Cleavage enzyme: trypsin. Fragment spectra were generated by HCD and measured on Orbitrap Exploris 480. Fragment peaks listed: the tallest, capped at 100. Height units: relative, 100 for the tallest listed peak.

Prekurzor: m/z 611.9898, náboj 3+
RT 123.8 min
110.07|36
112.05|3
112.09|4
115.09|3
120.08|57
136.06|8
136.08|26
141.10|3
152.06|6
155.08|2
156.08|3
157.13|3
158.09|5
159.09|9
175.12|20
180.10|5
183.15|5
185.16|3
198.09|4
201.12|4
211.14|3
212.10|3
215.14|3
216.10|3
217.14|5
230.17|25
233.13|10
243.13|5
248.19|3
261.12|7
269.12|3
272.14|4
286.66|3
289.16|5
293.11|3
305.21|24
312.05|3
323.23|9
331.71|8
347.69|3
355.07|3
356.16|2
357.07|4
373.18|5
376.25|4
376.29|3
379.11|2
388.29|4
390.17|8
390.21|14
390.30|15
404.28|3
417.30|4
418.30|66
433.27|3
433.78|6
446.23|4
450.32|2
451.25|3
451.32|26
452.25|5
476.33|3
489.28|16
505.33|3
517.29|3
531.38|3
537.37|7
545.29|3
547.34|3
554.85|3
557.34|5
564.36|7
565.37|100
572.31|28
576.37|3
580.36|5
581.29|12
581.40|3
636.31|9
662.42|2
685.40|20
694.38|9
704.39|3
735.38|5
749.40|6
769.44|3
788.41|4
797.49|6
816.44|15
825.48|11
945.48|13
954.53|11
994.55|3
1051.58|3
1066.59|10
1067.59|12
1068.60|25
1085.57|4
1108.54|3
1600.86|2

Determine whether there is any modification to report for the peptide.
Yes, the peptide has a TMTpro tag on the N-terminus and oxidation on M8.

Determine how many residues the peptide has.
Residue count: 12.

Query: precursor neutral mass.
1832.948 Da, which is the difference m/z − 1.00728 multiplied by 3.

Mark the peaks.
175.12: y1, 289.16: y2, 390.21: y3, 489.28: y4, 636.31: y5, 749.40: y6, 418.30: b1, 565.37: b2, 662.42: b3, 825.48: b4, 954.53: b5, 1085.57: b6, 158.09: y1-NH3, 272.14: y2-NH3, 373.18: y3-NH3, 572.31: y5-CH4SO, 685.40: y6-CH4SO, 816.44: y7-CH4SO, 945.48: y8-CH4SO, 1108.54: y9-CH4SO, 390.30: a1, 537.37: a2, 797.49: a4, 198.09: internal TN-H2O, 201.12: internal VT, 216.10: internal TN, 233.13: internal PY-CO, 261.12: internal PY, 293.11: internal YE, 390.17: internal PYE, 112.09: immonium R-NH3, 120.08: immonium F, 136.08: immonium Y, 305.21: cleaved tag

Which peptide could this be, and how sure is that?
(tmtpro)-IFPYEMLM(ox)VTNR [99%]

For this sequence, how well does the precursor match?
Referenced to the computed m/z of 611.9903, the error is -0.8 ppm.

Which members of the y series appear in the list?
y1, y2, y3, y4, y5 and y6.

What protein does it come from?
Actin-binding LIM protein 1 (ABLIM1, O14639), residues 715 to 726.

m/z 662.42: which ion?
The peak at m/z 662.42 comes from b3, that is, the first 3 residues (IFP), charge 1+.